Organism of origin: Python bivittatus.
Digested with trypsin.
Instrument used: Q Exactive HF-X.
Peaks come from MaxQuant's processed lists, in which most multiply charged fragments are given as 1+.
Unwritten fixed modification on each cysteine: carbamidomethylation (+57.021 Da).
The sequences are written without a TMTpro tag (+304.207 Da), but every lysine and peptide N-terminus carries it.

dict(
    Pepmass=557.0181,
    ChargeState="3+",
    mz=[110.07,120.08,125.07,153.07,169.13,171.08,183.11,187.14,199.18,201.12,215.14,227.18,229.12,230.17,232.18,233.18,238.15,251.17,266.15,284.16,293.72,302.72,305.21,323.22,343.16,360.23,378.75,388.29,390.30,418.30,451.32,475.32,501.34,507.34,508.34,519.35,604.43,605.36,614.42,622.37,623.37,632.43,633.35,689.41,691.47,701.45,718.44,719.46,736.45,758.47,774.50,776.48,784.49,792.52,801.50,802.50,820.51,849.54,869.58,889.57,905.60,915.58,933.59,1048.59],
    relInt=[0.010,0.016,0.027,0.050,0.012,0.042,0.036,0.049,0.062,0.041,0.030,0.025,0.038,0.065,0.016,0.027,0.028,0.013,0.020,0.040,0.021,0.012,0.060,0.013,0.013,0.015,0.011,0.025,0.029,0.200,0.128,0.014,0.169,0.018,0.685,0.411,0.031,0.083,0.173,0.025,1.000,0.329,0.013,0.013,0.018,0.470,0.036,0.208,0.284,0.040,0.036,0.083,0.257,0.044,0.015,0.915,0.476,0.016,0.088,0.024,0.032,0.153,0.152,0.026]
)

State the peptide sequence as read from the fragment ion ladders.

Precursor m/z = 557.0181, charge = 3+, neutral mass = 1668.032 Da.

In the y series, reading runs from the C-terminus and begins at water plus a proton (19.018):
y1 451.32: +432.30 = K(+304.21)
y2 508.34: +57.02 = G
y3 623.37: +115.03 = D
y4 736.45: +113.08 = L/I
y5 849.54: +113.09 = L/I
The last y ion falls 819.50 short of MH+, which corresponds to an open gap

Take a proton (1.007) as the start and read the b series from the N-terminus:
b1 418.30: +417.29 = L/I with the terminal +304.21
b2 519.35: +101.05 = T
b3 632.43: +113.08 = L/I
b4 719.46: +87.03 = S
b5 820.51: +101.05 = T
b6 933.59: +113.08 = L/I

For the matched peptide, LTLSTLIDGK, the calculated mass is 1668.032 Da. These steps cannot tell L from I.

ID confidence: 99%
Assignments: 183.11 (int(LS-H2O)); 187.14 (int(TL-CO)); 199.18 (int(LI-CO)); 201.12 (int(LS)); 215.14 (int(TL)); 227.18 (int(LI)); 229.12 (int(ID)); 305.21 (intact tag); 390.30 (a1); 418.30 (b1); 451.32 (y1); 501.34 (b2-H2O); 508.34 (y2); 519.35 (b2); 604.43 (a3); 605.36 (y3-H2O); 614.42 (b3-H2O); 623.37 (y3); 632.43 (b3); 691.47 (a4); 701.45 (b4-H2O); 718.44 (y4-H2O); 719.46 (b4); 736.45 (y4); 792.52 (a5); 802.50 (b5-H2O); 820.51 (b5); 849.54 (y5); 905.60 (a6); 915.58 (b6-H2O); 933.59 (b6)